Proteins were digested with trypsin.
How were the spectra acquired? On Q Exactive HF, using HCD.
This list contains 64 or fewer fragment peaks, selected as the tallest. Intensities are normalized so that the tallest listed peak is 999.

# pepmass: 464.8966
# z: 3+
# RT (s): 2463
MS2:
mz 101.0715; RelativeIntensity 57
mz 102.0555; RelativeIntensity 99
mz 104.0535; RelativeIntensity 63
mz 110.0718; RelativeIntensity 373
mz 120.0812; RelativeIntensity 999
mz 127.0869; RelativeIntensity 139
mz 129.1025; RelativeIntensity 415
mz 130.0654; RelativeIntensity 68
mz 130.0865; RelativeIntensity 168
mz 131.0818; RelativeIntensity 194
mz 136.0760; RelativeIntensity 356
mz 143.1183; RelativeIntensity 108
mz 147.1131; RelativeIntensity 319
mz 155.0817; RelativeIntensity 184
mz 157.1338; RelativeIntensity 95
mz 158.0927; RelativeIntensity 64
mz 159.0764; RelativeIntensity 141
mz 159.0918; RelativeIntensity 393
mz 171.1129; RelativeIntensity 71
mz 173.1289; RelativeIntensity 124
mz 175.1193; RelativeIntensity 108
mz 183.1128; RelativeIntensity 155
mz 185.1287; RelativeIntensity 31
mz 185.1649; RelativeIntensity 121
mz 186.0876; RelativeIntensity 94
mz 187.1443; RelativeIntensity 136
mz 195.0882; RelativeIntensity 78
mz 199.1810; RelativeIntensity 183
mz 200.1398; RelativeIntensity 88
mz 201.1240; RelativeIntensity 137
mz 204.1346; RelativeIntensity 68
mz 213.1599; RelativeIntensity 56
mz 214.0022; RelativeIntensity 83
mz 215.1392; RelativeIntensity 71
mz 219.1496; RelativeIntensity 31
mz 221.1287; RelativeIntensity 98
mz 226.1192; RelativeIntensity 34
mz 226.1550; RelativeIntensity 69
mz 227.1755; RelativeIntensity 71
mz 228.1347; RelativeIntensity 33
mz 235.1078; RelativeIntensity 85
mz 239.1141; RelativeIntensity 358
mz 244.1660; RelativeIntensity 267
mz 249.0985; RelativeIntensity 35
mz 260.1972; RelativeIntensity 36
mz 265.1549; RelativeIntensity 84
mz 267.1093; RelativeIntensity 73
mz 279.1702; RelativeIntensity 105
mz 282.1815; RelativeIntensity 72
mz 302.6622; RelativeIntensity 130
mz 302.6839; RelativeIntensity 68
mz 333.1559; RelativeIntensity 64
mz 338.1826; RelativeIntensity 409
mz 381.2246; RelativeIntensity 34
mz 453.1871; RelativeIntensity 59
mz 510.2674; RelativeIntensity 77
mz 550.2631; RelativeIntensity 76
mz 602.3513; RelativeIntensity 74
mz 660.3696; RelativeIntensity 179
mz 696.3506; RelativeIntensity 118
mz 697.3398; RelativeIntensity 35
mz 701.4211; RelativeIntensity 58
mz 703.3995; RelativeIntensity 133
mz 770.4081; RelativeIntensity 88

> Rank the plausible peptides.
THVPDFWEHPK
ID confidence: secure

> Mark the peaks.
imm E (102.06), imm H (110.07), imm F (120.08), y_1-H2O (129.10), y_1-NH3 (130.09), y_1 (147.11), imm W (159.09), y_2-H2O (226.16), b_2 (239.11), y_2 (244.17), int. EH-H2O (249.10), int. EH (267.11), b_3 (338.18), y_3 (381.22), int. WEH (453.19), y_4 (510.27), b_5 (550.26), y_5 (696.35)

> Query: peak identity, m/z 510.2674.
At m/z 510.2674: y_4, corresponding to the last 4 residues (EHPK), charge 1+.

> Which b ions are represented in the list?
b2, b3 and b5.

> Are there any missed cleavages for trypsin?
No missed cleavages.

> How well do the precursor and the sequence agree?
That is an error of +4.1 ppm, since the calculated m/z is 464.8947.